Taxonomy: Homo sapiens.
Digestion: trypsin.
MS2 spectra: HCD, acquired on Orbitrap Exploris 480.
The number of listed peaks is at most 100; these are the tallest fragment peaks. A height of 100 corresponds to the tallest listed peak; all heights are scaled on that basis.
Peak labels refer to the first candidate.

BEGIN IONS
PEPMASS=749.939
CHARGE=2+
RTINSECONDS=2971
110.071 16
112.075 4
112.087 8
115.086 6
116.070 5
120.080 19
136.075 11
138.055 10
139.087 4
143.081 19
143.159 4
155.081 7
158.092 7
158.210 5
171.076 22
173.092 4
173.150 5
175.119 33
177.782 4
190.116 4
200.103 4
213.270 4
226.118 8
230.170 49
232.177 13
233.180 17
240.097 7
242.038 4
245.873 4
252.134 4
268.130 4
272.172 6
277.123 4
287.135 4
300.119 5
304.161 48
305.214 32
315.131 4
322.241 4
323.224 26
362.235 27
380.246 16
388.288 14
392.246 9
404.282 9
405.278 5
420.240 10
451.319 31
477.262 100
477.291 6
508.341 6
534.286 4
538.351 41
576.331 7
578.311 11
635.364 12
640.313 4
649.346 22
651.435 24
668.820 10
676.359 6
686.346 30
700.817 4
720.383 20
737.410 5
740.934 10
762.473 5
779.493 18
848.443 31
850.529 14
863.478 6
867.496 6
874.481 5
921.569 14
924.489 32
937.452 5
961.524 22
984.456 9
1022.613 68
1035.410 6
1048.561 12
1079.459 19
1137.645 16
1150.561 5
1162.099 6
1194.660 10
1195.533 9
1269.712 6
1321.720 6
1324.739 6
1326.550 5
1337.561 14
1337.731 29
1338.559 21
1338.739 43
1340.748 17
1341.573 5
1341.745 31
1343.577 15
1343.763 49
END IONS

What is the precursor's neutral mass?
In daltons, 1497.863, from (m/z − 1.00728) × 2.

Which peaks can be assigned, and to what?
[(451.32, "y1+"), (538.35, "y2+"), (651.44, "y3+"), (779.49, "y4+"), (850.53, "y5+"), (921.57, "y6+"), (1022.61, "y7+"), (1137.65, "y8+"), (362.24, "b1+"), (477.26, "b2+"), (578.31, "b3+"), (649.35, "b4+"), (720.38, "b5+"), (848.44, "b6+"), (961.52, "b7+"), (1048.56, "b8+"), (762.47, "y4-NH3+"), (740.93, "precursor-H2O++"), (305.21, "cleaved tag")]

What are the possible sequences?
  [+304.2071]-GN[+0.9840]TAAQLSK[+304.2071]	near certain, 99%